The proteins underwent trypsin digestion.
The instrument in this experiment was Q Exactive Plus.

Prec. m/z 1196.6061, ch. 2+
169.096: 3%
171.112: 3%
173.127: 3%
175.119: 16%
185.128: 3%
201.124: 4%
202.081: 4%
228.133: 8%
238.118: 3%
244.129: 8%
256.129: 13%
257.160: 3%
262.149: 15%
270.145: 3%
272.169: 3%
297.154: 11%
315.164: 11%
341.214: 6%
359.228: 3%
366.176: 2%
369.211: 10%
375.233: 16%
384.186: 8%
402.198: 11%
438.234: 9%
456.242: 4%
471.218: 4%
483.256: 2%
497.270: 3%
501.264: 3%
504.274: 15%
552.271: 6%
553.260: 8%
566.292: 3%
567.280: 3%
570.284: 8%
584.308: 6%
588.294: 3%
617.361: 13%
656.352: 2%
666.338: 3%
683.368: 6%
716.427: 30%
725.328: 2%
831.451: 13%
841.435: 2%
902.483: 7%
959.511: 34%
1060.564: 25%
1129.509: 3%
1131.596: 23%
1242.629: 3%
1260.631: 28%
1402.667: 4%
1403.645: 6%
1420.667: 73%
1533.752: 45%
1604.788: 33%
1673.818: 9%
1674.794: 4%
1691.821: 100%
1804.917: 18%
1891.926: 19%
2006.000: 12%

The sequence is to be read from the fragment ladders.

Since the precursor at m/z 1196.6061 has charge 2+, its neutral mass is 2391.198 Da.

y series | from C-terminus | start H2O + H+ (19.018):
y1 175.119: +156.101 = R
y2 262.149: +87.030 = S
y3 375.233: +113.084 = L/I
y4 504.274: +129.041 = E
y5 617.361: +113.087 = L/I
y6 716.427: +99.066 = V
y7 831.451: +115.024 = D
y8 902.483: +71.032 = A
y9 959.511: +57.028 = G
y10 1060.564: +101.053 = T
y11 1131.596: +71.032 = A
y12 1260.631: +129.035 = E
y13 1420.667: +160.036 = C(+57.02)
y14 1533.752: +113.085 = L/I
y15 1604.788: +71.036 = A
y16 1691.821: +87.033 = S
y17 1804.917: +113.096 = L/I
y19 2006.000: +201.083 = possibly N + S (order not shown)
Interval from the last y ion to the full peptide (MH+): 386.20 = a gap of unknown composition

For the b series, read from the N-terminus and start from a proton (1.007):
b(n) 501.264: +500.257 = a gap of unknown composition
b(n) 588.294: +87.030 = S

Between the cleavages of b 501.264 and y 2006.000, by the precursor mass: 114.05 = N

Together the steps give <386.20>NSLSALC[+57.0215]EATGADVLELSR, with each open stretch written as its mass. L is written for L/I.

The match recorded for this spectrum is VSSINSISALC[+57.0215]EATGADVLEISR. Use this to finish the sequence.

386.20 = VSSI (calculated 386.217)
Peptide mass: 2391.195 Da (calculated).

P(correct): 0.99
Labelled peaks: 1691.821 y16, 1420.667 y13, 1533.752 y14, 959.511 y9, 1604.788 y15, 716.427 y6, 1260.631 y12, 1060.564 y10, 1131.596 y11, 1891.926 y18, 1804.917 y17, 175.119 y1, 375.233 y3, 504.274 y4, 262.149 y2, 831.451 y7, 617.361 y5, 256.129 b3-H2O, 2006.000 y19, 315.164 internal SIN, 297.154 internal SIN-H2O, 402.198 internal SSIN, 369.211 b4-H2O, 1673.818 y16-H2O, 228.133 internal IN, 570.284 b6-H2O, 902.483 y8, 683.368 b7-H2O, 1403.645 y13-NH3, 201.124 internal SI, 1674.794 y16-NH3, 1402.667 y13-H2O, 202.081 internal NS, 501.264 b5, 185.128 internal AL, 173.127 internal SI-CO, 169.096 b2-H2O, 588.294 b6, 1242.629 y12-H2O, 841.435 b9-H2O, 483.256 b5-H2O